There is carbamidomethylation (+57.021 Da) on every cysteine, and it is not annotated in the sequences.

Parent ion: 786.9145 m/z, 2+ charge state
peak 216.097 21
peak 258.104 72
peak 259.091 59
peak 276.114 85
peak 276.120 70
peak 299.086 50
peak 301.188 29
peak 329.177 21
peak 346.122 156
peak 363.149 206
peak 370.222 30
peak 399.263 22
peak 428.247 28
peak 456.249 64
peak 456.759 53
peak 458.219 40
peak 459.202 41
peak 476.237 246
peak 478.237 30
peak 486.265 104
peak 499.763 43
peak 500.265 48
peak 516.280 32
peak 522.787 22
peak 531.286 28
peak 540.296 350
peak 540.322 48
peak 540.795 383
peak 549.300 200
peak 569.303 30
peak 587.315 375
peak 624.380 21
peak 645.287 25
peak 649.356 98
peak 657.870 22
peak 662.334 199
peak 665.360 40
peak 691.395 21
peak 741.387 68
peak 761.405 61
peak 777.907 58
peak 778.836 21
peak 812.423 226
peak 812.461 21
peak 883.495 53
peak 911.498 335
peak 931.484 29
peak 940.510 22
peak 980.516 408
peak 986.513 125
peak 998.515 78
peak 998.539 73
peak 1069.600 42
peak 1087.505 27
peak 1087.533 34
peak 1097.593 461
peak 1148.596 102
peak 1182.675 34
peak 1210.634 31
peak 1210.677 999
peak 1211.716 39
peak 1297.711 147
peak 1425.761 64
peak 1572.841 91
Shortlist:
1. RLSETPGAVSVISQE: 0.99
Modified residues: none; Calculated monoisotopic mass: 1571.8155 Da; Mass error: -0.7 ppm; Cleavages seen: 10 of 14; Protein match: TonB dependent receptor (CCNA_03615, A0A0H3CDK2); Observed mass: 1571.814 Da; Order not fixed by the main ion series: R1-E4, P6-G7
Fragment assignments:
- int(SQ), 216.097
- y2-H2O+, 258.104
- y2-NH3+, 259.091
- y2+, 276.120
- y3-NH3+, 346.122
- y3+, 363.149
- int(VSVI), 399.263
- int(VISQ), 428.247
- b9++, 456.249
- y4-H2O+, 458.219
- y4-NH3+, 459.202
- y4+, 476.237
- b4+, 486.265
- b10++, 499.763
- b10++ iso1, 500.265
- b11-H2O++, 540.296
- b11-NH3++, 540.795
- b11++, 549.300
- b5-H2O+, 569.303
- b5+, 587.315
- b13++, 649.356
- y6+, 662.334
- b7+, 741.387
- y7+, 761.405
- p-H2O++, 777.907
- b8+, 812.423
- a9+, 883.495
- b9+, 911.498
- b10-H2O+, 980.516
- y10+, 986.513
- b10+, 998.515
- a11+, 1069.600
- b11+, 1097.593
- a12+, 1182.675
- b12+, 1210.677
- b13+, 1297.711
- b14+, 1425.761

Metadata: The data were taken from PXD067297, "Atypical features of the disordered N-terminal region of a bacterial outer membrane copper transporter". Sample: Caulobacter vibrioides NA1000. Proteins were cut into peptides with trypsin. These spectra were measured on timsTOF Pro.